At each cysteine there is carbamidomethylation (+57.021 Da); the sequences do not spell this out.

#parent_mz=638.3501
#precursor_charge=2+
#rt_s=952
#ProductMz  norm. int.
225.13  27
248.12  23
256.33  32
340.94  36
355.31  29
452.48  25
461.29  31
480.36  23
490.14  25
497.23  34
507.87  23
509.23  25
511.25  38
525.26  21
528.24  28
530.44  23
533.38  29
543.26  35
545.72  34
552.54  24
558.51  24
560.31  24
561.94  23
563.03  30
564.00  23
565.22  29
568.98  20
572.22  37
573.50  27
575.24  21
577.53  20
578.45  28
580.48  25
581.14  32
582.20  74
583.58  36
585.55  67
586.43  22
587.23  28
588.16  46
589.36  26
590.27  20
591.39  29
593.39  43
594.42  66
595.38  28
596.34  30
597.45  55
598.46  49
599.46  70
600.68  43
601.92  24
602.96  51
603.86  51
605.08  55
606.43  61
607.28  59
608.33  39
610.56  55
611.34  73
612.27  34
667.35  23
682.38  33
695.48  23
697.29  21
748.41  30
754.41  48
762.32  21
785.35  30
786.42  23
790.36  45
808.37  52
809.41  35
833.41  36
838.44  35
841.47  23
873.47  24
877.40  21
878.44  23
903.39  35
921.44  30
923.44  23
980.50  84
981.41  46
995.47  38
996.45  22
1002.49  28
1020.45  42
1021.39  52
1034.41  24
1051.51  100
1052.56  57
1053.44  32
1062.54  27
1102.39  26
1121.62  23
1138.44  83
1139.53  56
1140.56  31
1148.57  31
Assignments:
256.33  y2+
355.31  y3+
596.34  y5+
695.48  y6+
809.41  y7+
923.44  y9+
980.50  y10+
1051.51  y11+
1138.44  y12+
225.13  b2+
581.14  b7+
808.37  b9+
921.44  b10+
1020.45  b11+
1002.49  b11-H2O+
1121.62  b12+ or y12-NH3+
981.41  y10+ isotope
1052.56  y11+ isotope
1139.53  y12+ isotope
ID: HSAGGGNVQIVTK(+8.01) - 0.99
Mods: a heavy SILAC label on K13; Monoisotopic mass: 1274.6822 Da; Mass error: +2.7 ppm; Share of listed intensity explained: 23%; Bond coverage: 10 of 12; Neutral mass: 1274.686 Da

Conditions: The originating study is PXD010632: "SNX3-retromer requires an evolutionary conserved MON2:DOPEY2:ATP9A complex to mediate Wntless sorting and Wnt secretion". The biological source of the sample is Homo sapiens. The sample: strain: RPE-1; material: cell lysate; extract: GFP nanotrap immunoprecipitation; silac channels: GFP (light), GFP-SNX3 (medium), GFP-SNX12 (heavy). The proteins had been digested by trypsin. The measurements used LTQ Orbitrap Velos as the mass spectrometer and CID for fragmentation. MS2 resolution: low (0.5 m/z tolerance).